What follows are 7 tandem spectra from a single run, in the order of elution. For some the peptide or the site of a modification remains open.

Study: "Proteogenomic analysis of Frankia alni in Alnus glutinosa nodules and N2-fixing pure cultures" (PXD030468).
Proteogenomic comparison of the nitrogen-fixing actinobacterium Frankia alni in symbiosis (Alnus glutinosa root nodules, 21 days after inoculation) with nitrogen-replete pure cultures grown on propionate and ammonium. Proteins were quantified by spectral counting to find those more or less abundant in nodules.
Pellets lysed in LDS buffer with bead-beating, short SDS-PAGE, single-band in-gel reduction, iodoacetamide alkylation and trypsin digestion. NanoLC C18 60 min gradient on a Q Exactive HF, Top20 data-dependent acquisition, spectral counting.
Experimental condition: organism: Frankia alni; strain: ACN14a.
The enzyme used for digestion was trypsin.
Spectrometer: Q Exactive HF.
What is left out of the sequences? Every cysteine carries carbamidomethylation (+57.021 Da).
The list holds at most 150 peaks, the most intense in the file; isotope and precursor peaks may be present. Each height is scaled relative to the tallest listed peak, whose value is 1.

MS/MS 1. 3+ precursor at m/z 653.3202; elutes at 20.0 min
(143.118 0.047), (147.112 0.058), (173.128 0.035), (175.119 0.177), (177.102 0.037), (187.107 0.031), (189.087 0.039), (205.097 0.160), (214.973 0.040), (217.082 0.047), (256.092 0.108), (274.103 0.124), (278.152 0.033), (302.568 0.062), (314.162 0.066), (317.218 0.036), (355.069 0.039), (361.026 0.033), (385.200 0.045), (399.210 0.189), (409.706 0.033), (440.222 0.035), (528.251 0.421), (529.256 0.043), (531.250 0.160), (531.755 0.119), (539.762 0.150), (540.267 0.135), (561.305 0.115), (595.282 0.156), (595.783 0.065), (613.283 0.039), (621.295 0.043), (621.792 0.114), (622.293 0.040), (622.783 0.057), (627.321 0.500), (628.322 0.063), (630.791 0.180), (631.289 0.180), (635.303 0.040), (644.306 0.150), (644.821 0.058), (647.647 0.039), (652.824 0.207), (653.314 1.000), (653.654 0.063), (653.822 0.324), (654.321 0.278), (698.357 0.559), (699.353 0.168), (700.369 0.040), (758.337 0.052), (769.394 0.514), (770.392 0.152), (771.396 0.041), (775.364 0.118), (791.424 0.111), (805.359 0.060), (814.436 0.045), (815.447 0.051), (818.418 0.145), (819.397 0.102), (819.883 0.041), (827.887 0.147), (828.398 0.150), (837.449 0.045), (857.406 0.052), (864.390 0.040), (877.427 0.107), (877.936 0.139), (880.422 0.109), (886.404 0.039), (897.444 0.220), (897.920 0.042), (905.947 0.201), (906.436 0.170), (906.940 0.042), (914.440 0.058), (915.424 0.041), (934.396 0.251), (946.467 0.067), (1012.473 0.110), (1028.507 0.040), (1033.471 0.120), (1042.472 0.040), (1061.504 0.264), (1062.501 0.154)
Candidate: no peptide assigned

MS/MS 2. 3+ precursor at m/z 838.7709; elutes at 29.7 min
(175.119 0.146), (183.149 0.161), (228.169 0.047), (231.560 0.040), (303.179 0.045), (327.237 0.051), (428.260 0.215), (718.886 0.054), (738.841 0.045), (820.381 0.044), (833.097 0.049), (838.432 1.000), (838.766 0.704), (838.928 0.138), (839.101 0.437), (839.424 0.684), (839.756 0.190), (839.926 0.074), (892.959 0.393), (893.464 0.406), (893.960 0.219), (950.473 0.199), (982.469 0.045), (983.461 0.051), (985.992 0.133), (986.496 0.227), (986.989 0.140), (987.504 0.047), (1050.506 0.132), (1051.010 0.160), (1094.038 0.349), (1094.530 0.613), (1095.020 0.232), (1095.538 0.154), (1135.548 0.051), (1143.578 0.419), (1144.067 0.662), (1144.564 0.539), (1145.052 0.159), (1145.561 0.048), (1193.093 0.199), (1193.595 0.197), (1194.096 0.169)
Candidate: KVVSEADGYQPHLIAPEQGYRR with an M+1 precursor [0.90]
Marked peaks: y(1) (175.119), b(2) (228.169), b(3) (327.237), y(12)^2+ (718.886), precursor^3+ (838.432), precursor^3+ isotope (838.766), precursor^3+ 2nd isotope (839.101), y(15)^2+ (892.959), y(15)^2+ isotope (893.464), y(15)^2+ 2nd isotope (893.960), y(16)^2+ (950.473), y(17)^2+ (985.992), y(17)^2+ isotope (986.496), y(17)^2+ 2nd isotope (986.989), y(18)^2+ (1050.506), y(18)^2+ isotope (1051.010), y(19)^2+ (1094.038), y(19)^2+ isotope (1094.530), y(21)^2+ (1193.093), y(21)^2+ isotope (1193.595), y(21)^2+ 2nd isotope (1194.096)

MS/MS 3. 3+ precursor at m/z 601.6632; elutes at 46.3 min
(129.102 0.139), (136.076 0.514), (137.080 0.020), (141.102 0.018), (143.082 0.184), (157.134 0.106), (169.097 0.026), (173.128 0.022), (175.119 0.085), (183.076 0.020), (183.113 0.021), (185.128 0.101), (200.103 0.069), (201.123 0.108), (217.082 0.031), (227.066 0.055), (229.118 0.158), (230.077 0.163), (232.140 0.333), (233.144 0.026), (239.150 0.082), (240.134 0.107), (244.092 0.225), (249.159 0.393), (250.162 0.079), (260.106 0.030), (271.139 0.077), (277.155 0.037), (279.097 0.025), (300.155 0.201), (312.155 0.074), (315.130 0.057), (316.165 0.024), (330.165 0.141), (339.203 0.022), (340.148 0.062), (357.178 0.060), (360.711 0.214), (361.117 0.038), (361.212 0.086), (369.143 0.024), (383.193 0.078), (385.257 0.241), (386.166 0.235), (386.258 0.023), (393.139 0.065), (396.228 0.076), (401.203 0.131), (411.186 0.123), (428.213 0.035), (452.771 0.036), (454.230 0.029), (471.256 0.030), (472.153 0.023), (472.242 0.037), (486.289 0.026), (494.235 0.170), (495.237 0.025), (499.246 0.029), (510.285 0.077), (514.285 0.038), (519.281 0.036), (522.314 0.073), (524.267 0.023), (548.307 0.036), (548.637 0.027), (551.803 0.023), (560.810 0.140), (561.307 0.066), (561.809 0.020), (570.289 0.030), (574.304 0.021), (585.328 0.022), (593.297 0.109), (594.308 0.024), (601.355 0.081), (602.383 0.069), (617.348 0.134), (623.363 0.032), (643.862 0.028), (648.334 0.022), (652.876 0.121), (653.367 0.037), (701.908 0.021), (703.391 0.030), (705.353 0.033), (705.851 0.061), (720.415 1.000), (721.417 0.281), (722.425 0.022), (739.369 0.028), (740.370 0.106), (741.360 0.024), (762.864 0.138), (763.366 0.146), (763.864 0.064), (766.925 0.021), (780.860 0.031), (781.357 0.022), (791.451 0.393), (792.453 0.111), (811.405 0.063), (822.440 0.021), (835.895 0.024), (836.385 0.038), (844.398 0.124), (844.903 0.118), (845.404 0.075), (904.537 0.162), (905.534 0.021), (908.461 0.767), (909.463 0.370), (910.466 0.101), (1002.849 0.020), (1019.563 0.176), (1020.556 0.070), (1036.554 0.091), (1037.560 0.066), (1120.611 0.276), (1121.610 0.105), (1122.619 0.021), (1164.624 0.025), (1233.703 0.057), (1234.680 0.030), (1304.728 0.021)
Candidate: AAQDIALTDLAPTHPIR [0.75]; other [0.25]
Marked peaks: b(2) (143.082), y(1) (175.119), b(3) (271.139), int(DIA) (300.155), int(LTD-H2O) (312.155), int(AQD) (315.130), int(LTD) (330.165), int(QDI) (357.178), y(6)^2+ (360.711), y(6)^2+ isotope (361.212), b(4)-NH3 (369.143), y(3) (385.257), b(4) (386.166), y(3) isotope (386.258), y(7)^2+ (396.228), int(ALTD) (401.203), int(AQDI) (428.213), y(8)^2+ (452.771), a(5) (471.256), b(5) (499.246), y(9)^2+ (510.285), y(4) (522.314), y(10)-H2O^2+ (551.803), y(10)^2+ (560.810), y(10)^2+ isotope (561.307), y(10)^2+ 2nd isotope (561.809), b(6) (570.289), y(11)^2+ (617.348), y(5) (623.363), y(12)-H2O^2+ (643.862), y(12)^2+ (652.876), y(6)-NH3 (703.391), y(6) (720.415), y(6) isotope (721.417), y(6) 2nd isotope (722.425), y(14)^2+ (766.925), y(7) (791.451), y(7) isotope (792.453), y(15)-NH3^2+ (822.440), y(8) (904.537), y(8) isotope (905.534), y(9) (1019.563), y(10) (1120.611), y(10) isotope (1121.610), y(10) 2nd isotope (1122.619), y(11) (1233.703), y(12) (1304.728)

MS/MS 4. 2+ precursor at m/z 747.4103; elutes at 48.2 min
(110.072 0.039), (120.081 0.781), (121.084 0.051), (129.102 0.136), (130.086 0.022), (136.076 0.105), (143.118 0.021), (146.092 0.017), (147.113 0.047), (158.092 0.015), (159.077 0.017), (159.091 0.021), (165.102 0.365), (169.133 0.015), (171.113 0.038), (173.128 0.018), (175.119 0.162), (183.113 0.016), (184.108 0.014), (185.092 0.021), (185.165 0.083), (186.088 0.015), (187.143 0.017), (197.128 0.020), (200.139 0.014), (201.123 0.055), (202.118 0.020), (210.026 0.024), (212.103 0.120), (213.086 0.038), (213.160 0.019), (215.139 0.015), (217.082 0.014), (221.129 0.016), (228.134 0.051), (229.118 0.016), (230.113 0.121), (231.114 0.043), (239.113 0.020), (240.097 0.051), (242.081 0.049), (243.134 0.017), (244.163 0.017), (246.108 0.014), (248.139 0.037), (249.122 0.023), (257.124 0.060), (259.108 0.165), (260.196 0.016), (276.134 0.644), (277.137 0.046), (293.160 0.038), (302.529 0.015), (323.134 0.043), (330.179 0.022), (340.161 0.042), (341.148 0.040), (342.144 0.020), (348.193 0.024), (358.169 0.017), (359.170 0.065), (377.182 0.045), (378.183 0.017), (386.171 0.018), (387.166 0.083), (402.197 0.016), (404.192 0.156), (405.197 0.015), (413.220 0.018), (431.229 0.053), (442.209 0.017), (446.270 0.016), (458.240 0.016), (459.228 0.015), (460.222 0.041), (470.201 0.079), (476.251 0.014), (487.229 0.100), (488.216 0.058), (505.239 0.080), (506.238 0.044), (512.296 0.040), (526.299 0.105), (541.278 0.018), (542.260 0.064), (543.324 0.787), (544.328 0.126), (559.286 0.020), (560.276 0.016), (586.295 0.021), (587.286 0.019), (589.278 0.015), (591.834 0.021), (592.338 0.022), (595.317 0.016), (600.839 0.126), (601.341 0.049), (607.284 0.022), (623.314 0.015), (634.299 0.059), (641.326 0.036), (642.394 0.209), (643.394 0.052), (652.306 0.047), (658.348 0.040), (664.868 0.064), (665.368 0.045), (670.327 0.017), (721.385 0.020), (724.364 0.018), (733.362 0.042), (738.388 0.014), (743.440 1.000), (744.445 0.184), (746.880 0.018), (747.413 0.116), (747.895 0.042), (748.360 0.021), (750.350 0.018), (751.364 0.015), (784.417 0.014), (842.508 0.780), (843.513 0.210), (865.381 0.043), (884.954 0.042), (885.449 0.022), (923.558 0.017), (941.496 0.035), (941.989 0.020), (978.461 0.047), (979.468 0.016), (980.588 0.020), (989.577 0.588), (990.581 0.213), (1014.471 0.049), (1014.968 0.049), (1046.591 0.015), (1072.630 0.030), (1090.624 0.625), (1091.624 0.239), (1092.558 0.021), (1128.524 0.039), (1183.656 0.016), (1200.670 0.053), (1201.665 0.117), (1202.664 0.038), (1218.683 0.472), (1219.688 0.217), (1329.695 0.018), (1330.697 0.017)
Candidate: no confident match

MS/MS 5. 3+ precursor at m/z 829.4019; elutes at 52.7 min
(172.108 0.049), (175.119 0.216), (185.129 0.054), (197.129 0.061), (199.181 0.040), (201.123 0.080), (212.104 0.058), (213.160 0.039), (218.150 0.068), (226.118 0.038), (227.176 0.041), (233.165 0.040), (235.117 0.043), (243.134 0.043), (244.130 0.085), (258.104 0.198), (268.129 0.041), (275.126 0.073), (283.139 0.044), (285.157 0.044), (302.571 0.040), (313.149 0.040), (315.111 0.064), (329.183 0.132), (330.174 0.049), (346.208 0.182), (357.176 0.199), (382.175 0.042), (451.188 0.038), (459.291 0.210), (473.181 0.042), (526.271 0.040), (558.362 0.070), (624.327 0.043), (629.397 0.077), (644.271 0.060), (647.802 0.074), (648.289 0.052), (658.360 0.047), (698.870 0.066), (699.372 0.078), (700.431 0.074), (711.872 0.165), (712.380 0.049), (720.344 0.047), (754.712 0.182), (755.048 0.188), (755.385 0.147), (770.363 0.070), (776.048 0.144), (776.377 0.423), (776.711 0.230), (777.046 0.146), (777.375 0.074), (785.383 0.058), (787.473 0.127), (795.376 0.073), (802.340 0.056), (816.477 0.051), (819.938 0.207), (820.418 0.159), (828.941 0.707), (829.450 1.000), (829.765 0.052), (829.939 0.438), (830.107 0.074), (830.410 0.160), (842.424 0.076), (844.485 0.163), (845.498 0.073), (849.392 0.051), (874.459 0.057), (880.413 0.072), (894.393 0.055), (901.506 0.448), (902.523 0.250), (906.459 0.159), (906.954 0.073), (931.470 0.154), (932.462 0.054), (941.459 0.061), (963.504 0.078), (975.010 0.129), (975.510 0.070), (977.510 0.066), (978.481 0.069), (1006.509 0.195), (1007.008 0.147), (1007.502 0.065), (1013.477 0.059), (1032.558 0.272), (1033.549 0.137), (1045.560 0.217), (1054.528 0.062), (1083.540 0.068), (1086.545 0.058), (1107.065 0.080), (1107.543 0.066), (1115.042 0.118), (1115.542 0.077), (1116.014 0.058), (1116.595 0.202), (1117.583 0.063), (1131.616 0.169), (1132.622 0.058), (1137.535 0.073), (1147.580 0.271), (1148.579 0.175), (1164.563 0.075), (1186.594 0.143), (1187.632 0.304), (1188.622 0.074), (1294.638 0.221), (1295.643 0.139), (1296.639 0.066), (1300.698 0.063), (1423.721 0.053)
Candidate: TGPGCSIELM[Oxidation]KFDMGGSAAVLGAAK with an M+2 precursor [0.99]
Marked peaks: y(2)-NH3 (201.123), int(GPG) (212.104), y(2) (218.150), a(4) (285.157), b(4) (313.149), int(PGC) (315.111), y(4)-NH3 (329.183), y(4) (346.208), y(5) (459.291), b(5) (473.181), y(6) (558.362), y(7) (629.397), int(PGCSIE) (644.271), y(8) (700.431), y(15)^2+ (711.872), y(15)^2+ isotope (712.380), y(23)^3+ (776.048), y(16)-H2O^2+ (776.377), y(16)^2+ (785.383), y(9) (787.473), b(8) (802.340), y(10) (844.485), y(18)-CH4SO^2+ (874.459), y(11) (901.506), y(18)^2+ (906.459), y(18)^2+ isotope (906.954), y(20)^2+ (1006.509), y(20)^2+ isotope (1007.008), y(20)^2+ 2nd isotope (1007.502), b(20)^2+ (1013.477), y(12) (1032.558), y(21)-CH4SO^2+ (1054.528), y(21)^2+ (1086.545), y(22)^2+ (1115.042), y(22)^2+ isotope (1115.542), y(13) (1147.580), y(13) isotope (1148.579), y(14) (1294.638), y(14) isotope (1295.643), y(14) 2nd isotope (1296.639)

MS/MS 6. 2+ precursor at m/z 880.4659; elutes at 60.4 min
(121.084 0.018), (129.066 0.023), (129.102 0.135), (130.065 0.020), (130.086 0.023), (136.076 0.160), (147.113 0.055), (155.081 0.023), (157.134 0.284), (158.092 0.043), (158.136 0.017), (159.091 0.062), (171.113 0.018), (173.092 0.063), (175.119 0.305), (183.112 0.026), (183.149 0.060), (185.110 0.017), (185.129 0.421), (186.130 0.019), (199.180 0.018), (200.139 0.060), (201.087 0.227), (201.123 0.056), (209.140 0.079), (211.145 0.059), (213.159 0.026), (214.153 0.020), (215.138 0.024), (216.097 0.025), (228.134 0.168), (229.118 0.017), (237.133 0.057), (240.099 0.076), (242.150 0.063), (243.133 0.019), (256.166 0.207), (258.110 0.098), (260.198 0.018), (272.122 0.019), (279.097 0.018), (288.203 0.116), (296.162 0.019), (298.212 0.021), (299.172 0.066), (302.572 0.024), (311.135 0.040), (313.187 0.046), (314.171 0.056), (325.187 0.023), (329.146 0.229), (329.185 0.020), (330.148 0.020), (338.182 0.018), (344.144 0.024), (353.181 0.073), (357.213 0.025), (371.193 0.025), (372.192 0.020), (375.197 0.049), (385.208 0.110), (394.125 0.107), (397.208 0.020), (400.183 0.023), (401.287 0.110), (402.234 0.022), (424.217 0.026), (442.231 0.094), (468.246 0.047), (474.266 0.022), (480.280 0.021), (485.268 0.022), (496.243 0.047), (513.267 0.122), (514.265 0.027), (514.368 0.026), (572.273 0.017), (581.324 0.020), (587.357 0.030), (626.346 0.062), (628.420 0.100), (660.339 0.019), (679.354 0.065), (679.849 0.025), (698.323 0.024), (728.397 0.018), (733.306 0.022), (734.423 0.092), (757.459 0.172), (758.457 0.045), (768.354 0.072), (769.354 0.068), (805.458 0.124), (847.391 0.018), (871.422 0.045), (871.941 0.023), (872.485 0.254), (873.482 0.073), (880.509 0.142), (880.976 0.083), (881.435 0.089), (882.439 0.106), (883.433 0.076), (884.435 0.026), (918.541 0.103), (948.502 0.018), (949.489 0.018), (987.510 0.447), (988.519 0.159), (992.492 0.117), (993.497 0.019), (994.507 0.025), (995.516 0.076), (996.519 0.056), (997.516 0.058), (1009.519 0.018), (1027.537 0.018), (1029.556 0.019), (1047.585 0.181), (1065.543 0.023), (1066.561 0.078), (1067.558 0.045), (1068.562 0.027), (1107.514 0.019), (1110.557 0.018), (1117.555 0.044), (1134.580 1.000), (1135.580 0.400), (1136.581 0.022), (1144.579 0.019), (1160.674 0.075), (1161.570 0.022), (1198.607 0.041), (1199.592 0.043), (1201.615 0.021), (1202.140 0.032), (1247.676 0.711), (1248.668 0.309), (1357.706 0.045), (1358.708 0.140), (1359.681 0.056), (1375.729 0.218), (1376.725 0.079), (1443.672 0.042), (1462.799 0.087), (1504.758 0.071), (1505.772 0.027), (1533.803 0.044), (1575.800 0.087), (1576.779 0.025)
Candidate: no confident match

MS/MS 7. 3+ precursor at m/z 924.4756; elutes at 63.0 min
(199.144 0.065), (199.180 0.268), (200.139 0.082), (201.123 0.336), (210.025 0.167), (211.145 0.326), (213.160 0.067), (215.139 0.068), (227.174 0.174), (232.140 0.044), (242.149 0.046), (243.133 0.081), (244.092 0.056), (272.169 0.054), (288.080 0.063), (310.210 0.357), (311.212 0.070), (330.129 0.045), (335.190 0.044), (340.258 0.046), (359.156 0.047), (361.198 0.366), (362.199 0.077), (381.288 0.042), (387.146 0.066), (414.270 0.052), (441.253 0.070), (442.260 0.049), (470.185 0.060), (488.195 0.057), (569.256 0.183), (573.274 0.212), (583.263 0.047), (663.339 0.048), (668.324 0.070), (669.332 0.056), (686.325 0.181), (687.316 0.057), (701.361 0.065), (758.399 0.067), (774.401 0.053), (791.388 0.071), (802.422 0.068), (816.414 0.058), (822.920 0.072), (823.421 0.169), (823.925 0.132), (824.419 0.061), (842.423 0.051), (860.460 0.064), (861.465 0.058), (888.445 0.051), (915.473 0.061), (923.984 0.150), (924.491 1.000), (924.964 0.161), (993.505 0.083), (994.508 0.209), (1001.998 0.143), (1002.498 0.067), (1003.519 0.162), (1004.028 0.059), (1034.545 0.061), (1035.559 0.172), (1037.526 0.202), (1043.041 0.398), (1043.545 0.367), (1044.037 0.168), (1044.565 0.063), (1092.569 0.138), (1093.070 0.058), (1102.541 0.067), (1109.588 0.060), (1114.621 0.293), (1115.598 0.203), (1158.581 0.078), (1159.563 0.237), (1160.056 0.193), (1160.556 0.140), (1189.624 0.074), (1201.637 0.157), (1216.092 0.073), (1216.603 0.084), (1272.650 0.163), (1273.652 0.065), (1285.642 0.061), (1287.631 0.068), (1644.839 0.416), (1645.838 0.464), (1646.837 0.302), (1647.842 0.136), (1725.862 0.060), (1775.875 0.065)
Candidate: TVGDDIVPLVMPFVEENITKPDWR with an M+1 precursor [0.90]
Marked peaks: b(2) (201.123), y(2) (361.198), y(2) isotope (362.199), b(5)-H2O (470.185), b(5) (488.195), y(4) (573.274), b(6)-H2O (583.263), y(5) (701.361), y(6) (802.422), y(9) (1158.581), y(22)^2+ (1285.642), y(10) (1287.631)